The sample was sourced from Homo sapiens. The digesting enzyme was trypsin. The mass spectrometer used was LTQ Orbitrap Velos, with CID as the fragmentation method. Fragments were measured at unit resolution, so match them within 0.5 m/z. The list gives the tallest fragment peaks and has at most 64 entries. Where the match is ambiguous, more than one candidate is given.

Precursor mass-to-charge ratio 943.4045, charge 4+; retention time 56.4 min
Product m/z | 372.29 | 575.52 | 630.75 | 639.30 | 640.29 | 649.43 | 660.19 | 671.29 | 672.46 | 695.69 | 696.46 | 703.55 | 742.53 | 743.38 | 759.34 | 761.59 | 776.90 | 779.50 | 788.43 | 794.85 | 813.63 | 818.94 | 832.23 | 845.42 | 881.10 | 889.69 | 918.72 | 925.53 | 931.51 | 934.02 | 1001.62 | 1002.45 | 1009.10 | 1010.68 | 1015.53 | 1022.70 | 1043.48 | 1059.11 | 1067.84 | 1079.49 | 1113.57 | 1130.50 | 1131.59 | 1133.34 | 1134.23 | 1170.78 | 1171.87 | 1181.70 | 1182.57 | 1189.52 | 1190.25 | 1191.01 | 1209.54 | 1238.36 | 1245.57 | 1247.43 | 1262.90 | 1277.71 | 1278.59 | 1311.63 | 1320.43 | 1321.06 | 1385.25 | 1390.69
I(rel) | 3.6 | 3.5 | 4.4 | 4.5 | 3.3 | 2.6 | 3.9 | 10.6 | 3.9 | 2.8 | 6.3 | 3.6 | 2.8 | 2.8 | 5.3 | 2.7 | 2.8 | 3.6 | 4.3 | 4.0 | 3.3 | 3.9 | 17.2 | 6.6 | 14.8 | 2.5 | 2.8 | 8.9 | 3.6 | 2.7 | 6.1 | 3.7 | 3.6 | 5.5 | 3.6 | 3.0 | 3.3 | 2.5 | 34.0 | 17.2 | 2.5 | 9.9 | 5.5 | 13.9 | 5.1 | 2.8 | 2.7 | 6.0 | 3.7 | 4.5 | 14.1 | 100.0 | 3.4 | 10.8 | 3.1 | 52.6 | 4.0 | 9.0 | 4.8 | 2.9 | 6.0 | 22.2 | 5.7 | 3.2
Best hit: KTGDEEVNQEFIN(+0.98)MN(+0.98)ESDAHAFDEEWQSEVLK, 0.80; alternatively KTGDEEVNQEFIN(+0.98)MNESDAHAFDEEWQ(+0.98)SEVLK, 0.10
Too few site-determining ions to place the modification firmly.
Protein: Myeloid leukemia factor 1 (MLF1, P58340); Position in protein: 174-205; Neutral mass: 3769.589 Da
Assignments under the best match: {"1191.01": "y20^2+", "1247.43": "y21^2+", "1067.84": "y18^2+", "1321.06": "y22^2+", "832.23": "y21^3+", "881.10": "y22^3+", "1133.34": "y19^2+", "1130.50": "b10", "1277.71": "b11", "1010.68": "y17^2+", "1131.59": "b10 isotope", "759.34": "b7", "1278.59": "b11 isotope", "703.55": "y6", "575.52": "y5", "1390.69": "b12", "1113.57": "b10-NH3", "889.69": "y7"}